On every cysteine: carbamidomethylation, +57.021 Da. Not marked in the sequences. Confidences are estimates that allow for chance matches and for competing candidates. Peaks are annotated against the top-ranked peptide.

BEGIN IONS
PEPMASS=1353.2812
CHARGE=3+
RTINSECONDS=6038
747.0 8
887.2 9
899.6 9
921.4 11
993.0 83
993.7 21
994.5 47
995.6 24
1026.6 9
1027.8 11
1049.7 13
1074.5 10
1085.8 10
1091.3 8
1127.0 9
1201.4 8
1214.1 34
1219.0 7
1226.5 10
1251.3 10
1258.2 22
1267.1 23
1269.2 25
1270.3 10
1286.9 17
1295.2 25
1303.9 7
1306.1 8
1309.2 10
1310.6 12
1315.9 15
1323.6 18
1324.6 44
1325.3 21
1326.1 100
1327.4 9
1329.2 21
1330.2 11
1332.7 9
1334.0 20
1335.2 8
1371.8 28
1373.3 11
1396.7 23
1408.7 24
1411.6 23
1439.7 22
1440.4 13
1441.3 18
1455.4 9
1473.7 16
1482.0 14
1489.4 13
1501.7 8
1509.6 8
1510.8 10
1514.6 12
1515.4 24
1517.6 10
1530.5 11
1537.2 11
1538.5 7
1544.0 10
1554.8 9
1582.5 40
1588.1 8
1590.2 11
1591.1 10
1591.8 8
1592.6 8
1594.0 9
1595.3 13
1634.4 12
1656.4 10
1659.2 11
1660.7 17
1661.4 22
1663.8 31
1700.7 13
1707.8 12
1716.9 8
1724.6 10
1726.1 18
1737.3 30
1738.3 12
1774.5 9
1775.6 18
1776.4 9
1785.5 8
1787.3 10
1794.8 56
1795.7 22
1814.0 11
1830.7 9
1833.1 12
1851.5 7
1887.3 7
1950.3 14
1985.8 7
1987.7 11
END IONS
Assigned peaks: 993.0 = y17++, 1049.7 = y18++, 1214.1 = y21++, 1408.7 = y24++, 1517.6 = y26++, 1582.5 = y27++, 1656.4 = b28++, 1663.8 = y28++, 1737.3 = y29++, 1794.8 = y30++, 1851.5 = y31++, 1887.3 = b32++
Rank 1: LNEIDFYEAFMEEPMTIPDKPNSEEEIVSFVEEH, 90%
Modifications: none
Chemical formula: C181H265N39O63S2
Monoisotopic mass: 4056.8173 Da
Precursor error: +1.1 ppm
Cleavages seen: 12 of 33
Precursor neutral mass: 4056.822 Da
Termini: one end was not made by the enzyme
Stretches of unproven order: L1-E3, A9-F10, M11-E13, P14-T16, P18-V28, S29-E32, E33-H34

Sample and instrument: Proteolysis was carried out with trypsin. The fragmentation method was CID. Fragment tolerance: 0.5 m/z.